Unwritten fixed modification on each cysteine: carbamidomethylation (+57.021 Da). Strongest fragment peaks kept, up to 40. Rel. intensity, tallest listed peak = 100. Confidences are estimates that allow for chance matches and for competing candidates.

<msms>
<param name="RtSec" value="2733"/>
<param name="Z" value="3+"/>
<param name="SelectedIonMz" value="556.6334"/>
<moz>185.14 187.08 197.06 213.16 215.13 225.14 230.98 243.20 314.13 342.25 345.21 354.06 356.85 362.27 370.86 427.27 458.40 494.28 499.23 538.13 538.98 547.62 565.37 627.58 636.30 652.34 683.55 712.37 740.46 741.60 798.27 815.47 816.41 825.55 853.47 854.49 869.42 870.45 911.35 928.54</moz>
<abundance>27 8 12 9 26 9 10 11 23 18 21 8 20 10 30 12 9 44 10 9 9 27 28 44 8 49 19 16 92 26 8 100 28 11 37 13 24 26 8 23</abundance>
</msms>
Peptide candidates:
1) VRDQQLIYSAGVYR	very strong, 99%
Calculated mass: 1666.8791 Da; Precursor mass error: -0.4 ppm; Cleavages seen: 7 of 13; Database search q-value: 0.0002; Source protein: Anaphase-promoting complex subunit 2 (Anapc2, Q8BZQ7); Species: Mus musculus
Fragment assignments:
494.28 y4+
565.37 y5+ +A
652.34 y6+ +S
815.47 y7+ +Y
928.54 y8+ +I
499.23 b4+
314.13 b5++ +Q
740.46 b6+ +L
370.86 b6++
853.47 b7+ +I
427.27 b7++
741.60 b6+ isotope
816.41 y7+ isotope
854.49 b7+ isotope

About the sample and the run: Source organism: Mus musculus. Sample details: material: oncogene-expressing (E1A, HRas G12V) mouse embryonic fibroblasts; genotype: control shRNA (Renilla); medium: DMEM with 10% FBS. Proteins were proteolysed with trypsin. Recorded with HCD fragmentation (instrument: Orbitrap Eclipse). Fragment masses are of low resolution, good to about 0.5 m/z.